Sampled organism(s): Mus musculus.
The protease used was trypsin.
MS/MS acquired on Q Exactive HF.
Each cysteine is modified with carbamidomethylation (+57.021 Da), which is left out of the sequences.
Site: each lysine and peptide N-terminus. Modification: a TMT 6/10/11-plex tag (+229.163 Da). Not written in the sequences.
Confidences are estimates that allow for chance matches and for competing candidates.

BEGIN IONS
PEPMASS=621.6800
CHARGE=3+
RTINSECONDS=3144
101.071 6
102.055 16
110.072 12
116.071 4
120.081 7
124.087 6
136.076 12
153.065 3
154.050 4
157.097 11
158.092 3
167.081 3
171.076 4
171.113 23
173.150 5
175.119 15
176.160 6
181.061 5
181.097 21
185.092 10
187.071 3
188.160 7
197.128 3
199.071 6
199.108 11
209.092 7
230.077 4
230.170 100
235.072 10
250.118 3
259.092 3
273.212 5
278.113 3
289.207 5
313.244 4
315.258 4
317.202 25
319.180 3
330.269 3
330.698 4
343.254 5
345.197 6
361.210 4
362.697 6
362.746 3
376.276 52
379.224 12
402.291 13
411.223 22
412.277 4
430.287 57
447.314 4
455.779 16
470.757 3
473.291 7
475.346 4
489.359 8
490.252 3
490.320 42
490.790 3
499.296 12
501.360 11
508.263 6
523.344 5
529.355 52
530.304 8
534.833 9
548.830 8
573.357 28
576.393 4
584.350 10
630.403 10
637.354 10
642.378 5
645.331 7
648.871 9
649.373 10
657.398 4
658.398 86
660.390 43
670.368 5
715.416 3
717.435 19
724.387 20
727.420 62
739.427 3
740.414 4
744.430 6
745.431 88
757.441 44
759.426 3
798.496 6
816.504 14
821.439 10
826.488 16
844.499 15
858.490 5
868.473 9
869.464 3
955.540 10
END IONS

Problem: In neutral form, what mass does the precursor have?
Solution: The m/z less the proton mass (1.00728), all multiplied by 3, is 1862.018 Da.

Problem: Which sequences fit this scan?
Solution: SLVESVPTPSM[Oxidation]NK
Match confidence: strong
Runners-up: nothing close

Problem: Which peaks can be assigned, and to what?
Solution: 376.276 (y1), 490.320 (y2), 637.354 (y3), 319.180 (y3(2+)), 724.387 (y4), 362.697 (y4(2+)), 821.439 (y5), 411.223 (y5(2+)), 317.202 (b1), 430.287 (b2), 529.355 (b3), 658.398 (b4), 745.431 (b5), 844.499 (b6), 473.291 (y2-NH3), 573.357 (y3-CH4SO), 660.390 (y4-CH4SO), 330.698 (y4-CH4SO(2+)), 757.441 (y5-CH4SO), 379.224 (y5-CH4SO(2+)), 858.490 (y6-CH4SO), 955.540 (y7-CH4SO), 412.277 (b2-H2O), 727.420 (b5-H2O), 826.488 (b6-H2O), 289.207 (a1), 402.291 (a2), 501.360 (a3), 630.403 (a4), 717.435 (a5), 816.504 (a6), 157.097 (internal PS-CO), 167.081 (internal PS-H2O), 171.113 (internal PT-CO), 181.097 (internal PT-H2O), 185.092 (internal PS), 197.128 (internal VP), 199.108 (internal PT), 102.055 (imm(E)), 230.170 (whole tag)

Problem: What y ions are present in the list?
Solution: y1, y2, y3, y4 and y5.